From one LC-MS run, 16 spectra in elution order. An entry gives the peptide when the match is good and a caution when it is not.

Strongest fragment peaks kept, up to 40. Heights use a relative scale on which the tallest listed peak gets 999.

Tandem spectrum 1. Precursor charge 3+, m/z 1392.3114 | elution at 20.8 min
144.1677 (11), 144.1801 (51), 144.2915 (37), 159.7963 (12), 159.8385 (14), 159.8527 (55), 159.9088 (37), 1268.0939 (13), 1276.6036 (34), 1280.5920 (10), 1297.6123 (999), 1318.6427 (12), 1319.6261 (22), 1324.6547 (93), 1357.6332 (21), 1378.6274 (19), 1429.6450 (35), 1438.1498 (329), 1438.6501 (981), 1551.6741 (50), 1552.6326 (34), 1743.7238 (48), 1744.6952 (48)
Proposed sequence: unidentified

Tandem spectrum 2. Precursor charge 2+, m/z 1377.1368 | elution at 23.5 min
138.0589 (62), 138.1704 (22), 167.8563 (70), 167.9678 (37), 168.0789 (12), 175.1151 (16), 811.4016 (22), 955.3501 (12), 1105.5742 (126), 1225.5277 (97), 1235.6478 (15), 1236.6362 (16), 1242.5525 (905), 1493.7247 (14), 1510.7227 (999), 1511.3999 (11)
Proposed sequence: unknown

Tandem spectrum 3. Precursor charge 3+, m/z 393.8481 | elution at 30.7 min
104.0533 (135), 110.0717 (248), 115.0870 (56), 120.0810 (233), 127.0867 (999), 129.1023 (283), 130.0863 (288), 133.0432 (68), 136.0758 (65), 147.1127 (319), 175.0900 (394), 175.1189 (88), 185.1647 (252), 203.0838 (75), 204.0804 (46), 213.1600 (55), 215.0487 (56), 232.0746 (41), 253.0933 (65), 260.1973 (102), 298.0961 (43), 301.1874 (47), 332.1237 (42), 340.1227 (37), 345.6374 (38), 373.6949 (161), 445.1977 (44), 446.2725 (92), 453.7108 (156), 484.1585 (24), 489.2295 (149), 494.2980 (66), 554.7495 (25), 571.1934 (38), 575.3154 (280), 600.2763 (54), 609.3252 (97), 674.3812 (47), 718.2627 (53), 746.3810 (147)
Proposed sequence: AMAC(+57.02)HDSFLK
Confidence in the match: secure
Peaks accounted for:
a2 175.0900
y1 147.1127
y1-17 130.0863
y1-18 129.1023
imm. H 110.0717
imm. F 120.0810
y6(2+) 373.6949
y7(2+) 453.7108
y8(2+) 489.2295
y6 746.3810
imm. M 104.0533
y2 260.1973
y5 609.3252
b2 203.0838
imm. C(cam) 133.0432
y4 494.2980
int. HD 253.0933
int. AC(+57.02)-28 204.0804
y7-17(2+) 445.1977
int. C(+57.02)H 298.0961
int. AC(+57.02) 232.0746
int. HDS 340.1227
y9(2+) 554.7495
int. AC(+57.02)HD 484.1585

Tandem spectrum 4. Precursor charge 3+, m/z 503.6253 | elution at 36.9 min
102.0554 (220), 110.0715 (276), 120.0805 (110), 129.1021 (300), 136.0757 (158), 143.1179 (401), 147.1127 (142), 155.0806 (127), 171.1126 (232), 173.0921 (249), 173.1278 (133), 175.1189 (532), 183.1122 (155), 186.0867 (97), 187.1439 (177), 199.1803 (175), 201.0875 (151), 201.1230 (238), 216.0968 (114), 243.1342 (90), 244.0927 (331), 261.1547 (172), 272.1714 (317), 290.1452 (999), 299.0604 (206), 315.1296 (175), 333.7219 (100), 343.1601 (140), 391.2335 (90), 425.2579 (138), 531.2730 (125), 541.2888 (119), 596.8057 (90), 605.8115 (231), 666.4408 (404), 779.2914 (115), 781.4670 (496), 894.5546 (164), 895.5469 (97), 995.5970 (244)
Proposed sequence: ELAAQTIKKSFSGK selected as M+1
Confidence in the match: uncertain
Peaks accounted for:
y7 781.4670
y1-18 129.1021
y9 995.5970
a1 102.0554
y8 894.5546
y1 147.1127
imm. F 120.0805
y7(2+) 391.2335
b2 243.1342

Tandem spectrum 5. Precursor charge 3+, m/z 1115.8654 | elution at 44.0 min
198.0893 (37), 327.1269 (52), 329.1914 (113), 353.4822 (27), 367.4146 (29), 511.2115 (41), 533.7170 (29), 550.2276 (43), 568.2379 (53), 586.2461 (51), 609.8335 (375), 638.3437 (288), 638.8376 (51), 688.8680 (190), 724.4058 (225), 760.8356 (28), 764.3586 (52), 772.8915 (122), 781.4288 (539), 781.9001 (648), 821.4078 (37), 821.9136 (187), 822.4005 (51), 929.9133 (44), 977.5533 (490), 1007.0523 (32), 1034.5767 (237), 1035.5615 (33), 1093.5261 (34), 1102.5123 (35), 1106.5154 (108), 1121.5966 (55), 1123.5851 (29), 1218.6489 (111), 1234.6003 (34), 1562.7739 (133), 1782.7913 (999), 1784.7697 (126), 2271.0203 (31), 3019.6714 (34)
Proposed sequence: unassigned

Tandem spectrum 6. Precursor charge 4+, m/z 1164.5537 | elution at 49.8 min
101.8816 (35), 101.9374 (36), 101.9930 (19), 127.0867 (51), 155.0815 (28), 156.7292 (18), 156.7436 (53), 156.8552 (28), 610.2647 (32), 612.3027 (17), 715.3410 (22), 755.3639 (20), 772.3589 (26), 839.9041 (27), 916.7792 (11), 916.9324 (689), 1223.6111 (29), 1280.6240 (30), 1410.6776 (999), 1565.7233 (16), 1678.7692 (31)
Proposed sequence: SHSLHYLFM(+15.99)GASEQDLGLSLFEALGYVDDQLFVFYDHESR selected as M+3
Confidence in the match: uncertain
Lower-ranked matches: GLSSLWAAVSSHQPIKLASRDLSSEEMMMMSSSPSKPSSEM(+15.99)GGK (outside chance)
Another sequence also explains some of the peaks.
Peaks accounted for, assuming the first:
y24(2+) 1410.6776
b16(2+) 916.9324

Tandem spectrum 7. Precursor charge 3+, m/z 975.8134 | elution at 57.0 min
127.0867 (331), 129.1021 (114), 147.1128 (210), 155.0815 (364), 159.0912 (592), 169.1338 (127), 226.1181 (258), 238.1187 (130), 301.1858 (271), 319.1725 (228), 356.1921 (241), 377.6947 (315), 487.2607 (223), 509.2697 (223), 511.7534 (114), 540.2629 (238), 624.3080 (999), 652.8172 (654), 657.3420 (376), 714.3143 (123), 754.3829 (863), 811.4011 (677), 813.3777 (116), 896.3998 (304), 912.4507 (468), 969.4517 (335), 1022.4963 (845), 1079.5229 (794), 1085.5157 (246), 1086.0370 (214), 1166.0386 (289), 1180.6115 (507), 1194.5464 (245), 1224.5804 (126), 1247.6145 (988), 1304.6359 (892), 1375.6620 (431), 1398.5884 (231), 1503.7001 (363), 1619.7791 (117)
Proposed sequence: no confident match

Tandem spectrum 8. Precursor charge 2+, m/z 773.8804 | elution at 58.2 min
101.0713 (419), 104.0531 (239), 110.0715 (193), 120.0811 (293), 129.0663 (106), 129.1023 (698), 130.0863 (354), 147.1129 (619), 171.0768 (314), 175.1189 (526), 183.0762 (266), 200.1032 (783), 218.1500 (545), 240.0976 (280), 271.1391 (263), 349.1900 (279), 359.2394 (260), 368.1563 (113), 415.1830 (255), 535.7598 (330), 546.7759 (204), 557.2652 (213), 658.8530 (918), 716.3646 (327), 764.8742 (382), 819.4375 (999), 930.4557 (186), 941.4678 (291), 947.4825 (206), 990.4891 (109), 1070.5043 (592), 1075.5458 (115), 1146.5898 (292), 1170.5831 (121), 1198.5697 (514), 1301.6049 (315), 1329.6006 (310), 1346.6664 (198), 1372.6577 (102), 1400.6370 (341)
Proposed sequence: DN(+0.98)GIRPSSLEQMAK
Confidence in the match: probable
Peaks accounted for:
y12(2+) 658.8530
y1-18 129.1023
y1 147.1129
b10 1070.5043
y2 218.1500
b11 1198.5697
imm. Q 101.0713
precursor-18(2+) 764.8742
y1-17 130.0863
b13 1400.6370
b10(2+) 535.7598
y13(2+) 716.3646
a12 1301.6049
b12 1329.6006
y10 1146.5898
b9 941.4678
y3 349.1900
imm. M 104.0531
b5 557.2652
y9 990.4891
a13 1372.6577

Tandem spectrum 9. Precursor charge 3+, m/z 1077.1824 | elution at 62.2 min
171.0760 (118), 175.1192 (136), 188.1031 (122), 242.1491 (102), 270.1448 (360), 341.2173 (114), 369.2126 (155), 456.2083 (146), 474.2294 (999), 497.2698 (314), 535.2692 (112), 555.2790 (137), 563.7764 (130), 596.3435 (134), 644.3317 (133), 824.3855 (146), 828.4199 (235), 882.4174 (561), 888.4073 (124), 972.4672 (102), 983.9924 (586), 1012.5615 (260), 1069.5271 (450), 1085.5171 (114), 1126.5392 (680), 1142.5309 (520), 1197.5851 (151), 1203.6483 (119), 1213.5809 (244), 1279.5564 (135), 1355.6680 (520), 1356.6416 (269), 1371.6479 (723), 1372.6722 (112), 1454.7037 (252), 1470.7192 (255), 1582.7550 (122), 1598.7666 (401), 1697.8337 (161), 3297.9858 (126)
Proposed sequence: GP(+15.99)SGPP(+15.99)GPDGNKGEP(+15.99)GVVGAVGTAGPSGPSGLP(+15.99)GER
Confidence in the match: outside chance
Peaks accounted for:
y4 474.2294
y12 1126.5392
y15 1355.6680
y11 1069.5271
int. P(+15.99)GV 270.1448
int. P(+15.99)GVVGA 497.2698
y16 1454.7037
y8 828.4199
int. P(+15.99)GVV 369.2126
y13 1197.5851
b18(2+) 824.3855
y1 175.1192
b14 1279.5564
y6 644.3317
y12(2+) 563.7764
b20(2+) 888.4073
y18 1582.7550
b2 171.0760
y11(2+) 535.2692
y10 972.4672

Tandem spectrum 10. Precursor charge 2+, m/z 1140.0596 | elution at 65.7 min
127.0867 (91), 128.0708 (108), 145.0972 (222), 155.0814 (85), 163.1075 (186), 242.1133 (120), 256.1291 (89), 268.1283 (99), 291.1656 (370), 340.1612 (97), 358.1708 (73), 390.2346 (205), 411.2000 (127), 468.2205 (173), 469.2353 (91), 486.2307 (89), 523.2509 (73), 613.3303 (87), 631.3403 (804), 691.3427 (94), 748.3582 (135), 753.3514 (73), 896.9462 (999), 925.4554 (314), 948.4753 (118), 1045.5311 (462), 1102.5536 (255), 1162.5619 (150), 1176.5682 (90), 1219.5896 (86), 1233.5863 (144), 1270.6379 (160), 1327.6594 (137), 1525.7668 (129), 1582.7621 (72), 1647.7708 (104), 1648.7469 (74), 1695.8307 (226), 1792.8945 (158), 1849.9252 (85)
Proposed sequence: AAAAVGAGHGAGGPGAASSSGGAREGAR selected as M+1
Confidence in the match: uncertain
Peaks accounted for:
b14 1045.5311
b15 1102.5536
y14 1233.5863
b13 948.4753
y13 1176.5682
b20(2+) 753.3514

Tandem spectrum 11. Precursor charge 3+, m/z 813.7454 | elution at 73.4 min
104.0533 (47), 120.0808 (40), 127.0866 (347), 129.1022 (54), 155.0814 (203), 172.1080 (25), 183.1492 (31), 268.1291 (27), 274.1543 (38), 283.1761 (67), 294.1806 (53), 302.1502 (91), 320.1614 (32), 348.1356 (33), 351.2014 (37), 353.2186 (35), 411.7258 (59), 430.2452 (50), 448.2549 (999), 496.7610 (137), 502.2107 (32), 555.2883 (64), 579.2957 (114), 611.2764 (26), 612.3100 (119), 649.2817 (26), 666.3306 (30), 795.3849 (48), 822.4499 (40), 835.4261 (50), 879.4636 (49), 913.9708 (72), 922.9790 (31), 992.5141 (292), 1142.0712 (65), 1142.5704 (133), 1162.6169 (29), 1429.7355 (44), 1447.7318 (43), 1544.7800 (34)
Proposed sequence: not identified

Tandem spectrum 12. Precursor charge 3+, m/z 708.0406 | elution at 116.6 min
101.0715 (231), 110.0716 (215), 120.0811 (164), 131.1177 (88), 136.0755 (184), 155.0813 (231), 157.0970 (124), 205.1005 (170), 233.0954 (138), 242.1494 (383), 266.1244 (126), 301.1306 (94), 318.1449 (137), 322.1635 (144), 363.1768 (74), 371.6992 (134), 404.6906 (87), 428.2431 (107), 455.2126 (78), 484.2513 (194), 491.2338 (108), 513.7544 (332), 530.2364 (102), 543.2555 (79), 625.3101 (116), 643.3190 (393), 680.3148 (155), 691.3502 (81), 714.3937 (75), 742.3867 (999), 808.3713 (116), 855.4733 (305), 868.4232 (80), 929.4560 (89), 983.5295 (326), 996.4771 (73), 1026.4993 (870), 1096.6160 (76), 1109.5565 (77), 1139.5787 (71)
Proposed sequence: HYQTLVIQLPGYPQHQTV
Confidence in the match: secure
Peaks accounted for:
b6 742.3867
y9 1026.4993
b5 643.3190
int. IQ 242.1494
y9(2+) 513.7544
b8 983.5295
b7 855.4733
imm. Q 101.0715
int. PG 155.0813
imm. H 110.0716
y4 484.2513
imm. Y 136.0755
int. PGYPQH 680.3148
b5(2+) 322.1635
int. PGY 318.1449
b6(2+) 371.6992
int. QH 266.1244
b5-18 625.3101
int. PQHQ 491.2338
b7(2+) 428.2431
b4 530.2364
b2 301.1306
y8 929.4560
y6-18 691.3502
int. PGYPQ 543.2555
b9 1096.6160
a6 714.3937
int. PQH 363.1768
y10 1139.5787

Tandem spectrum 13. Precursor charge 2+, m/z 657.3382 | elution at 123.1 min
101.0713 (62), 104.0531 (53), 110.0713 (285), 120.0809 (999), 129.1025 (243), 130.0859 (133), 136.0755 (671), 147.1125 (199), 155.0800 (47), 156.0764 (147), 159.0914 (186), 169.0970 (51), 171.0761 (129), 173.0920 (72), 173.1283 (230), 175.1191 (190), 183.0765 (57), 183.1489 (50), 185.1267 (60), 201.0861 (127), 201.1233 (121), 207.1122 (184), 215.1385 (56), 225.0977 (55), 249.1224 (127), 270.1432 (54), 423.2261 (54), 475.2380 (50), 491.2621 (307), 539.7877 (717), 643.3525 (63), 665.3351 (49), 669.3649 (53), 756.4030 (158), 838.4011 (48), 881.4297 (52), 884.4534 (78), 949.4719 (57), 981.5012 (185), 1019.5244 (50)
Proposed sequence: SFPPQSFVTFR selected as M+1
Confidence in the match: secure
Peaks accounted for:
imm. F 120.0809
y9(2+) 539.7877
y8(2+) 491.2621
int. VT-28 173.1283
y1 175.1191
y8 981.5012
a2 207.1122
y6 756.4030
int. TF 249.1224
int. VT 201.1233
y7 884.4534
imm. Q 101.0713
y5 669.3649

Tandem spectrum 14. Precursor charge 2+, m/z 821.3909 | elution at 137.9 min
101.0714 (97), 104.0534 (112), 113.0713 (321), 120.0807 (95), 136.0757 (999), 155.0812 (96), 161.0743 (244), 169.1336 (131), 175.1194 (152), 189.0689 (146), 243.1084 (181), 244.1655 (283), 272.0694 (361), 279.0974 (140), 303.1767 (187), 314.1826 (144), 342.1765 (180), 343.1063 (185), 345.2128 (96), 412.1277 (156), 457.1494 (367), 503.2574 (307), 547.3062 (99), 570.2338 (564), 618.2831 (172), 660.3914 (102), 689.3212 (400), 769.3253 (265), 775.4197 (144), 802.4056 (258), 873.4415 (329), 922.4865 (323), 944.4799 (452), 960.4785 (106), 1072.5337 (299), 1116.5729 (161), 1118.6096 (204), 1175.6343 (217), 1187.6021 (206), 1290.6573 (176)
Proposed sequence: QC(+57.02)AN(-17.03)LQAAIADAEQR
Confidence in the match: outside chance
Lower-ranked matches: Q(-17.03)C(+57.02)ANLQAAIADAEQR (outside chance)
Too few site-determining ions to place the modification firmly.
Peaks accounted for, assuming the first:
b5 570.2338
y9 944.4799
y6 689.3212
b4 457.1494
b2-17 272.0694
y8 873.4415
y4 503.2574
y10 1072.5337
b7 769.3253
y7 802.4056
y2 303.1767
b3-17 343.1063
y5 618.2831
y1 175.1194
a1 101.0714

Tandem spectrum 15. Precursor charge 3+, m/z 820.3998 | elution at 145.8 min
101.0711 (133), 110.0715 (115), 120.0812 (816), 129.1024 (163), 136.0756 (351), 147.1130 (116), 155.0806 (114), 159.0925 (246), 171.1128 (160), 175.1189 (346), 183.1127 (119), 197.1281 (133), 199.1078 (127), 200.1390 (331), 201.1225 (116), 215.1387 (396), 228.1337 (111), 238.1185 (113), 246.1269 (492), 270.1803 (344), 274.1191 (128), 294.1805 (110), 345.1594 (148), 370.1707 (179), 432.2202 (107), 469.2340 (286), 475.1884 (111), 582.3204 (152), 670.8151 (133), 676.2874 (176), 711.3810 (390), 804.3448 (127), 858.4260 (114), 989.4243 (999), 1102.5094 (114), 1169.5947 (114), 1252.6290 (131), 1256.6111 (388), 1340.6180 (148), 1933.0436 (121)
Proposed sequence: ELPGSQVIFEGPTLGQQEDQER selected as M+2
Confidence in the match: favoured
Lower-ranked matches: ELPGSQ(+0.98)VIFEGPTLGQQEDQER selected as M+1 (outside chance)
A deamidated peptide is hard to tell from a heavier isotope of the unmodified one.
Peaks accounted for, assuming the first:
y8 989.4243
imm. F 120.0812
a2 215.1387
y1 175.1189
int. QV-28 200.1390
int. PGSQ 370.1707
y5 676.2874
int. LG 171.1128
int. PGSQVI 582.3204
y12-17 1340.6180
imm. Q 101.0711
int. PT 199.1078
y6 804.3448
y9 1102.5094
int. PG 155.0806
int. QV 228.1337
y3 432.2202

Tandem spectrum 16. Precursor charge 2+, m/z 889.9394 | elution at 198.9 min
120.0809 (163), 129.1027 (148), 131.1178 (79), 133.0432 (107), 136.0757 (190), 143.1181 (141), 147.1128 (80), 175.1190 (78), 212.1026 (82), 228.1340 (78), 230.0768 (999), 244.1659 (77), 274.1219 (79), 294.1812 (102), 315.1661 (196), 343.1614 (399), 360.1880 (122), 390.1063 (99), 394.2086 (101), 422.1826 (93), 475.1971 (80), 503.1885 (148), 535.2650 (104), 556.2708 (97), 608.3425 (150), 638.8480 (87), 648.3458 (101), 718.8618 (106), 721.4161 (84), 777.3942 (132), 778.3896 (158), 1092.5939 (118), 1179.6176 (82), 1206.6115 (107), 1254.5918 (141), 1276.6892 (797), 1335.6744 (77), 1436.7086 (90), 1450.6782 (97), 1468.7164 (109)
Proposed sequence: NN(+0.98)LC(+57.02)PSGSNIISNLFK
Confidence in the match: uncertain
Lower-ranked matches: N(+0.98)NLC(+57.02)PSGSNIISNLFK (uncertain)
Too few site-determining ions to place the modification firmly.
Peaks accounted for, assuming the first:
b2 230.0768
y12 1276.6892
b3 343.1614
a3 315.1661
imm. F 120.0809
y5 608.3425
b4 503.1885
y1-18 129.1027
y10 1092.5939
imm. C(cam) 133.0432
y13(2+) 718.8618
y2 294.1812
int. PSGSNI 556.2708
y13 1436.7086
y12(2+) 638.8480
y6 721.4161
y11 1179.6176
y1 147.1128
a4 475.1971
int. LC(+57.02) 274.1219
int. NI 228.1340

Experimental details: The biological source of the sample is Homo sapiens. Sample conditions: material: tumor tissue; clinical group: papillary craniopharyngioma. Protein digestion was performed with trypsin. MS2 spectra: HCD, acquired on Q Exactive Plus.